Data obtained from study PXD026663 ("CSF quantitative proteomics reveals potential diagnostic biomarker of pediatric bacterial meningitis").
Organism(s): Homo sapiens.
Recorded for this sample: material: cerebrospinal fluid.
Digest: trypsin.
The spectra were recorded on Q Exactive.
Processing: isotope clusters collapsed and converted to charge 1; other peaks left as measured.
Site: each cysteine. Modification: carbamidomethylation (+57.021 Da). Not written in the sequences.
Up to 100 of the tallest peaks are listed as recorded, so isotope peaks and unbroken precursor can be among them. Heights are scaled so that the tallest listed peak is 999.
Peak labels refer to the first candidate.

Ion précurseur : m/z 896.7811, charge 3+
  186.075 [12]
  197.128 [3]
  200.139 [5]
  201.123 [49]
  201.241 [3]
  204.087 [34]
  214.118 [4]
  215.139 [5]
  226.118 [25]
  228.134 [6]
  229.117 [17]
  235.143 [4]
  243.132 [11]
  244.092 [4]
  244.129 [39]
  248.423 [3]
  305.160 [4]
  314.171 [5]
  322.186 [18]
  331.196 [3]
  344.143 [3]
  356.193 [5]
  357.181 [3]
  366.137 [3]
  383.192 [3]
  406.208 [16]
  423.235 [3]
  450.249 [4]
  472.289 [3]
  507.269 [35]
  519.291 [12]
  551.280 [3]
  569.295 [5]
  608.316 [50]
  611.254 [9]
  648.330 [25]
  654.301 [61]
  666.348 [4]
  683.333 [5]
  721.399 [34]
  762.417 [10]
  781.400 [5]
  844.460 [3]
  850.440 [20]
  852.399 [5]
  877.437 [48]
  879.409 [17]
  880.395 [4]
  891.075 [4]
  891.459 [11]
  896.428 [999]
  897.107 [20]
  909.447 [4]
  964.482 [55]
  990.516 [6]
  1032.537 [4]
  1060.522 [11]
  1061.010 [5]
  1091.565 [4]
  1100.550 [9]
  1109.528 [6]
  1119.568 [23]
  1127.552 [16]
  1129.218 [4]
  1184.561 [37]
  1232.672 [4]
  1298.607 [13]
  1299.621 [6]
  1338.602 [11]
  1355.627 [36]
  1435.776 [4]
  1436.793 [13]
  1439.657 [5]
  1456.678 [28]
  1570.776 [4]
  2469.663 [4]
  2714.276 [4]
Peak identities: 964.482 y8, 608.316 y5, 201.123 a2, 877.437 b8, 244.129 internal-DK, 1184.561 y10, 1355.627 y12, 507.269 y4, 721.399 y6, 1456.678 y13, 648.330 b6-18, 1119.568 b10, 850.440 y7, 322.186 y2, 229.117 b2, 1127.552 y9, 406.208 internal-PPPN, 1298.607 y11, 519.291 internal-PPPNI, 243.132 internal-IE, 1338.602 y12-17, 1060.522 y19^2+, 1100.550 y20-17^2+, 1299.621 y11 isotope, 990.516 b9, 1109.528 y9-18, 228.134 internal-NI, 200.139 internal-NI-28, 1439.657 y13-17, 781.400 b15^2+, 215.139 internal-LT, 569.295 b5, 1091.565 a10, 450.249 y3, 1232.672 b11, 666.348 b6, 244.092 internal-NE, 305.160 y2-17, 551.280 b5-18, 197.128 internal-LT-18, 344.143 b3
Top hit: DIDKPPPNIELTGNGYNELTGQFR [secure]
Modified residues: none | Elemental formula: C118H182N32O40 | Monoisotopic mass: 2687.3191 Da | Matched intensity: 35% | Bond coverage: 19 of 23 | From protein: Complement component C7 (C7, P10643) | Location: 129-152 | Protein's organism: Homo sapiens | Peptide ends: one end was not made by the enzyme